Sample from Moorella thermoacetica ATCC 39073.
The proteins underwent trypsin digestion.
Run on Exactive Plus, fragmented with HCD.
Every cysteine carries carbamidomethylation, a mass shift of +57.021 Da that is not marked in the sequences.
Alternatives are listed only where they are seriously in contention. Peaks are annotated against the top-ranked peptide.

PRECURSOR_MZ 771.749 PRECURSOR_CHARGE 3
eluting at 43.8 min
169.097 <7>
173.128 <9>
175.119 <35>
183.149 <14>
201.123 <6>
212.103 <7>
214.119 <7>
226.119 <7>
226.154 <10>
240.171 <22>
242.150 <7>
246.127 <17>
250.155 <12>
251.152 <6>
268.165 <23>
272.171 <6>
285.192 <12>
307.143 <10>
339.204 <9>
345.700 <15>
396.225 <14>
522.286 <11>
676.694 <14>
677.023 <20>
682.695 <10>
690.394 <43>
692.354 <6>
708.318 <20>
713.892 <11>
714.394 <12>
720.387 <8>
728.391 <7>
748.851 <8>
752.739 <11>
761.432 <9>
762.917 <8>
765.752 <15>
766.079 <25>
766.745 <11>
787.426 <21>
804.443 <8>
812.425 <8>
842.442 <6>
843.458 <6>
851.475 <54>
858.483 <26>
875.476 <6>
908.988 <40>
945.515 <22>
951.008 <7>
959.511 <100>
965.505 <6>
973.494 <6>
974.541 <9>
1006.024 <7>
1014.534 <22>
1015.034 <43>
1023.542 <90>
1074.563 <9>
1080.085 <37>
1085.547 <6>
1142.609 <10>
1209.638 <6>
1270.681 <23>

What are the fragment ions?
175.119: y1 +R
690.394: y6
345.700: y6++
761.432: y7 +A
858.483: y8 +P
945.515: y9 +S
1074.563: y10 +E
1270.681: y12 +PV
713.892: y13++ +R
787.426: y14++ +F
851.475: y15++ +K
908.988: y16++ +D
959.511: y17++ +T
1023.542: y18++ +Q
682.695: y18+++
1080.085: y19++ +I
720.387: y19+++
752.739: y20+++ +P
268.165: b3 +GPI
396.225: b4 +Q
522.286: b9++
728.391: b13++
812.425: b15++ +PA
951.008: y17-NH3++
1014.534: y18-H2O++
1015.034: y18-NH3++
250.155: b3-H2O
240.171: a3
765.752: precursor-H2O+++
766.079: precursor-NH3+++
169.097: internal-PA
226.119: internal-APG
242.150: internal-IQ
339.204: internal-PIQ
714.394: y13++ isotope

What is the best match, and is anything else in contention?
GPIQTDKFRPVESPAPGVVYR
Estimated probability: 99%